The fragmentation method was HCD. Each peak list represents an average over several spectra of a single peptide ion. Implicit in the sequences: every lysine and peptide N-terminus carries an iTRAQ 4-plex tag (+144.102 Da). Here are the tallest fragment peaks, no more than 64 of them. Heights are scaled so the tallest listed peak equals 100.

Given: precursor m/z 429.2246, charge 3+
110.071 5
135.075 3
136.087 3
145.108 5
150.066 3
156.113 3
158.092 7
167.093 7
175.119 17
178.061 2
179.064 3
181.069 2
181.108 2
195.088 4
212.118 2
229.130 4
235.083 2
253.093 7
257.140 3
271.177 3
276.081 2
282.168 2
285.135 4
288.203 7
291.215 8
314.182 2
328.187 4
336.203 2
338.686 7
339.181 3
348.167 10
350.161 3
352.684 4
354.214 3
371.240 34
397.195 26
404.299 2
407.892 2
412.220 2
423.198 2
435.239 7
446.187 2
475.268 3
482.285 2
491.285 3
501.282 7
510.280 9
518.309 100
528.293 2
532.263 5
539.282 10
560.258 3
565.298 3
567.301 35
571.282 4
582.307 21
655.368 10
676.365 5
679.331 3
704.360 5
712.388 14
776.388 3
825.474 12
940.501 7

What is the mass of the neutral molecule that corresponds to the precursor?
It is 1284.652 Da, since (m/z − 1.00728) × 3 gives that value.

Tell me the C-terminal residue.
R, arginine.

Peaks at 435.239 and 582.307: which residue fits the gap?
Subtraction gives 147.068, which matches the residue mass of phenylalanine (F) (147.068).

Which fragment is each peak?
[(518.31, "y4-CH4SO"), (567.30, "b4"), (371.24, "y3-CH4SO"), (397.20, "b2"), (582.31, "y4"), (175.12, "y1"), (712.39, "y6-CH4SO"), (825.47, "y7-CH4SO"), (655.37, "y5-CH4SO"), (510.28, "b3"), (288.20, "y2"), (940.50, "y8-CH4SO"), (435.24, "y3"), (158.09, "y1-NH3"), (704.36, "b5"), (110.07, "H immonium"), (145.11, "cleaved tag"), (676.37, "a5"), (352.68, "b5 2+"), (271.18, "y2-NH3"), (776.39, "y6"), (407.89, "precursor-CH4SO 3+"), (482.29, "a3"), (423.20, "int. DLGH"), (282.17, "b1")]

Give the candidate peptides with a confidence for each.
HDLGHFM[Oxidation]LR
Confidence in the match: near certain, 99%
Not ruled out: none